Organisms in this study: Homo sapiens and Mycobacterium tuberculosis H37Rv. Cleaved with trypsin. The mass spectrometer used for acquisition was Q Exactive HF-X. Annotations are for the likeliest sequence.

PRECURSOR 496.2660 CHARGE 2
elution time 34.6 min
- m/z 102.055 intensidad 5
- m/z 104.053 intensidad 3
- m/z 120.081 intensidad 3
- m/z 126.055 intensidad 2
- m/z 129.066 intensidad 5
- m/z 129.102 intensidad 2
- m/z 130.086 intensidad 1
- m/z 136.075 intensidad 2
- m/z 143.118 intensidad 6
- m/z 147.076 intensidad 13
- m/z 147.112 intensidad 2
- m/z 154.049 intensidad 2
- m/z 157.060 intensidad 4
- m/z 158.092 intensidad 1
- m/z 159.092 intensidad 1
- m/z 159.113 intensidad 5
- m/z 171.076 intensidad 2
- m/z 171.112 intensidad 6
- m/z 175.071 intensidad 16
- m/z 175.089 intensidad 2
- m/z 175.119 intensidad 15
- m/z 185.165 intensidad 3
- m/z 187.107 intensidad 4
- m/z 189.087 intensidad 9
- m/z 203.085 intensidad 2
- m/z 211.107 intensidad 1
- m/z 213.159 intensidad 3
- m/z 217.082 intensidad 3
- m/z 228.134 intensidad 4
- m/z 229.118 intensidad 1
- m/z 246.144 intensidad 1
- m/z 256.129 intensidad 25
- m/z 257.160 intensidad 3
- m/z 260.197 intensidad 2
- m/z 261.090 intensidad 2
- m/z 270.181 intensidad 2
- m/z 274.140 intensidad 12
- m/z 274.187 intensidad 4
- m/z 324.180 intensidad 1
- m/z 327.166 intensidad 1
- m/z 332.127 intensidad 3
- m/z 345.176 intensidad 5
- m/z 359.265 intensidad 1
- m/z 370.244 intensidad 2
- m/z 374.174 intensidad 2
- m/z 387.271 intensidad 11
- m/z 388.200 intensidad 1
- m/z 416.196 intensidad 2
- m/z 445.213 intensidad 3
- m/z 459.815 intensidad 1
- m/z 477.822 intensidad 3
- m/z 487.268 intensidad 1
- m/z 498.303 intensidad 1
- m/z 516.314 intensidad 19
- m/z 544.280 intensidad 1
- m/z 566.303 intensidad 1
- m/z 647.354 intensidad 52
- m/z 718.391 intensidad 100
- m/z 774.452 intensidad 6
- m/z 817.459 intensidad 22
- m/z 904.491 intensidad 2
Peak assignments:
- 102.055: imm E
- 104.053: imm M
- 143.118: VA-CO internal
- 147.076: a_2+
- 157.060: b_2-H2O+
- 158.092: y_1-NH3+
- 159.113: SV-CO internal
- 171.112: VA internal
- 175.071: b_2+
- 175.089: AM-CO internal
- 175.119: y_1+
- 185.165: LV-CO internal
- 187.107: SV internal
- 203.085: AM internal
- 213.159: LV internal
- 246.144: a_3+
- 256.129: b_3-H2O+
- 257.160: y_2-NH3+
- 261.090: ME internal
- 274.140: b_3+
- 274.187: y_2+
- 324.180: y_5++
- 327.166: b_4-H2O+
- 332.127: AME internal
- 345.176: b_4+
- 370.244: y_3-NH3+
- 374.174: MEL internal
- 387.271: y_3+
- 445.213: AMEL internal
- 498.303: y_4-H2O+
- 516.314: y_4+
- 647.354: y_5+
- 718.391: y_6+
- 817.459: y_7+
- 904.491: y_8+
Best match: SSVAMELVR
Reliability: firm
Theoretical neutral mass: 990.5168 Da
Error: +0.6 ppm
Matched intensity: 85%
Organism: Mycobacterium tuberculosis
Order not shown by the fragments: none